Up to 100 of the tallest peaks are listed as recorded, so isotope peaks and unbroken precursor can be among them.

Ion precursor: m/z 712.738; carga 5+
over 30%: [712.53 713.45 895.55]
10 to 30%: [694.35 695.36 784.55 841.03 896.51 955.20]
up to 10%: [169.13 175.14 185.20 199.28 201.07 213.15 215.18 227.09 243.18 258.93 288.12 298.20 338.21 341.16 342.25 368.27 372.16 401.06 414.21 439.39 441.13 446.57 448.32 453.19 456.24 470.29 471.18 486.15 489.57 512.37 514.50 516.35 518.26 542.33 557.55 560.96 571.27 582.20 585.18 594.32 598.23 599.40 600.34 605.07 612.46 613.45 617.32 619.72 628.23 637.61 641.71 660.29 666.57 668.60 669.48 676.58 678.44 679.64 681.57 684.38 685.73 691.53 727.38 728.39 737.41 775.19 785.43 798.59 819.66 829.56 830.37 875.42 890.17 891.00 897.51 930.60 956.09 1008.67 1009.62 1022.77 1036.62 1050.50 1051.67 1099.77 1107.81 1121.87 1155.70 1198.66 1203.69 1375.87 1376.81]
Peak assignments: y1+ at 175.14, y2+ at 338.21, y4+ at 598.23, y5+ at 727.38, y6+ at 798.59, y7+ at 895.55, y8+ at 1008.67, y9+ at 1155.70, y11+ at 1375.87, b6++ at 288.12, b8+ at 875.42, b11++ at 628.23, b12++ at 678.44, b14++ at 784.55, b15++ at 841.03, b17++ at 955.20, b18++ at 1036.62, b20++ at 1121.87, y5+ 13C at 728.39, y7+ 13C at 896.51, y11+ 13C at 1376.81
Rank 1: HGEGGHYHYDTTPDIVEYLGYFLPAEFLYR (99%)
Chemical formula: C168H227N39O48 | Monoisotopic mass: 3558.6521 Da | Protein: Ester hydrolase C11orf54 (C11orf54, Q9H0W9) | Residues: 273-302 | Measured neutral mass: 3558.654 Da | Order not fixed by the main ion series: H1-H6, Y7-H8, Y9-T11, P13-D14, V16-E17, F27-L28

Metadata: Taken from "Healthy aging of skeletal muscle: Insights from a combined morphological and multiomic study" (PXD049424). The sample analysed here came from Homo sapiens. Cryosections lysed in SDS buffer with sonication, reduced (TCEP), alkylated (IAA), S-Trap trypsin digestion; nano-LC C18 120 min gradient, DIA acquisition on Orbitrap with iRT standards; MaxQuant library-based LFQ. Sample conditions: material: skeletal muscle biopsy; clinical group: healthy (no neuromuscular disorder); extract: whole tissue protein lysate, tryptic digest. For digestion, trypsin was used. Run on Orbitrap Fusion Lumos, fragmented with HCD. MS2 resolution: low (0.5 m/z tolerance).